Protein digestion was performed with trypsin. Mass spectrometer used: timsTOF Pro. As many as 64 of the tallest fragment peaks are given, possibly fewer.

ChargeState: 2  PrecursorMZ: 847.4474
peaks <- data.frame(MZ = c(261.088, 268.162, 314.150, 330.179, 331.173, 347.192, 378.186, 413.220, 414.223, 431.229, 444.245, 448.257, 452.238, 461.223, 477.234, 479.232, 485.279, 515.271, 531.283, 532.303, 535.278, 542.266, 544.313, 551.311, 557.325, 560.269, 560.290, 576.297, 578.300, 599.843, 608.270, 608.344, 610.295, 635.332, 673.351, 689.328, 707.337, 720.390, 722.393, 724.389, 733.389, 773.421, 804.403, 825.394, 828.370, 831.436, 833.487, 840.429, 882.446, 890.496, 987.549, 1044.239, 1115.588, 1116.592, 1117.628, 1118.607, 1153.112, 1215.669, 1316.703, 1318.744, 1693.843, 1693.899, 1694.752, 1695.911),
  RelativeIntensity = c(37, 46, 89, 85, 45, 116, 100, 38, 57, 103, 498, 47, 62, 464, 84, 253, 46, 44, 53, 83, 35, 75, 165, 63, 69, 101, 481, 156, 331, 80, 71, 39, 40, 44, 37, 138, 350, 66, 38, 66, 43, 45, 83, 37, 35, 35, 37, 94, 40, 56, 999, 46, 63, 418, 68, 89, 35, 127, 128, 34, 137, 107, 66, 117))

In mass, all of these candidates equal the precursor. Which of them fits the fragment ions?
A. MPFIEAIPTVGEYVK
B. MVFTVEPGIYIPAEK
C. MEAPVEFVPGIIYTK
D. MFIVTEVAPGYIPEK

B. b and y ions that find a matching peak: 3 for A, 16 for B, 1 for C and 0 for D.

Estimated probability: 0.99
Ions assigned: {"347.192": "y3", "444.245": "y4", "557.325": "y5", "720.390": "y6", "833.487": "y7", "890.496": "y8", "987.549": "y9", "1116.592": "y10", "1215.669": "y11", "608.344": "y11++", "1316.703": "y12", "378.186": "b3", "479.232": "b4", "578.300": "b5", "707.337": "b6", "804.403": "b7", "485.279": "y9-H2O++", "773.421": "y14-NH3++", "461.223": "b4-H2O", "560.290": "b5-H2O", "689.328": "b6-H2O", "431.229": "internal PGIY", "477.234": "internal FTVE", "544.313": "internal PGIYI"}